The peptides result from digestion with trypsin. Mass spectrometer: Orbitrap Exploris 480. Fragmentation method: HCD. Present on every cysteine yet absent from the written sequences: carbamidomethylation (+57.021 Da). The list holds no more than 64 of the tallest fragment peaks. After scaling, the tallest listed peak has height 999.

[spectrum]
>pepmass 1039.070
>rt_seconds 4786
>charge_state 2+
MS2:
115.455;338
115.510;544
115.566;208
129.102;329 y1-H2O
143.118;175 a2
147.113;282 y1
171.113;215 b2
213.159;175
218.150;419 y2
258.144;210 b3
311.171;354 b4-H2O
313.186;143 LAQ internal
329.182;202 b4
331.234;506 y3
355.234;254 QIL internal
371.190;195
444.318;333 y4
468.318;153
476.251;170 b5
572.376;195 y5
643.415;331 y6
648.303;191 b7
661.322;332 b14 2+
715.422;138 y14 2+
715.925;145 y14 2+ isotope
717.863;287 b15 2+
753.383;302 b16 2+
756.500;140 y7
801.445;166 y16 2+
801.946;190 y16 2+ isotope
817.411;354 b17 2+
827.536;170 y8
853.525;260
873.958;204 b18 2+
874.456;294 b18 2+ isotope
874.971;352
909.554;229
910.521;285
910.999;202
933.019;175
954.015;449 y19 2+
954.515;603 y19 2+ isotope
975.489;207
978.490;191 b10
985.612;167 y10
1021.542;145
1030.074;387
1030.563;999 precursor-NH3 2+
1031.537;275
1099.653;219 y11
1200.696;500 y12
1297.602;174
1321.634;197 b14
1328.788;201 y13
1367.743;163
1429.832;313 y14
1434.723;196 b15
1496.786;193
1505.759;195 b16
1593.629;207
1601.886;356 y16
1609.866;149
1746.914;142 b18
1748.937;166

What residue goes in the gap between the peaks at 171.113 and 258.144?
Measured gap 87.031 versus residue mass 87.032: a match to serine (S).

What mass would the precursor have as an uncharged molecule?
2076.125 Da; that is (m/z − 1.00728) times 2.

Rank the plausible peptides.
AVSAFGDTKTNSAALAQILAK, probability 99%

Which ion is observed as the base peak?
m/z 1030.563 = precursor-NH3 2+; the whole peptide after loss of ammonia.

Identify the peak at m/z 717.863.
m/z 717.863 is due to b15 2+, that is, the first 15 residues (AVSAFGDTKTNSAAL), charge 2+.